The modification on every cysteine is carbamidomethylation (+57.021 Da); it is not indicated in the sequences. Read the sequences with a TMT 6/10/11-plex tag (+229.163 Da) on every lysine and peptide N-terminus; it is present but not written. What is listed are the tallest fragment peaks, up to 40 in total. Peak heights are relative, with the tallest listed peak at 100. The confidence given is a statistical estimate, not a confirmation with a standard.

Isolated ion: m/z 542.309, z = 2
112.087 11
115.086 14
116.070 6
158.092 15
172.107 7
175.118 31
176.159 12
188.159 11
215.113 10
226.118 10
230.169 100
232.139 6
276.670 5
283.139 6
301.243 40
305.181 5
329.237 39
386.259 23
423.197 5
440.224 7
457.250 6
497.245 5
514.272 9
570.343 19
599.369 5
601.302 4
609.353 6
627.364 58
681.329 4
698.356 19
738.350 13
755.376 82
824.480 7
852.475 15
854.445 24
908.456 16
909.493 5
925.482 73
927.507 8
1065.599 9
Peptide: VGPSGPQGR
Reliability: 99%
Molecular formula: C43[13C]4H79N14[15N]O14
Theoretical neutral mass: 1082.6035 Da
Backbone bonds with an ion: 7 of 8
Species: Nematostella vectensis
Measured neutral mass: 1082.603 Da
Order taken from the database: P6-Q7
Interpreted peaks: immonium R-NH3 112.09; y1-NH3 158.09; y1 175.12; y2-NH3 215.11; int(PQ) 226.12; cleaved tag 230.17; y2 232.14; int(GPQ) 283.14; a1 301.24; b1 329.24; b2 386.26; y4-NH3 440.22; y4 457.25; y5-NH3 497.25; y5 514.27; b4 570.34; a5 599.37; y6 601.30; b5-H2O 609.35; b5 627.36; y7-NH3 681.33; y7 698.36; y8-NH3 738.35; y8 755.38; a7 824.48; b7 852.48; b8 909.49

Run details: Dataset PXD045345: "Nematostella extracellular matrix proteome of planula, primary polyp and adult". Material from Nematostella vectensis was analysed. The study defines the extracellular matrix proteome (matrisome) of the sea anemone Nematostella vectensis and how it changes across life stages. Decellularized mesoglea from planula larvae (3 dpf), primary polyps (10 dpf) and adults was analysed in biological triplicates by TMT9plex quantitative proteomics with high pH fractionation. Sample details: material: decellularized mesoglea (extracellular matrix). Proteolysis was carried out with trypsin. The data come from Q Exactive.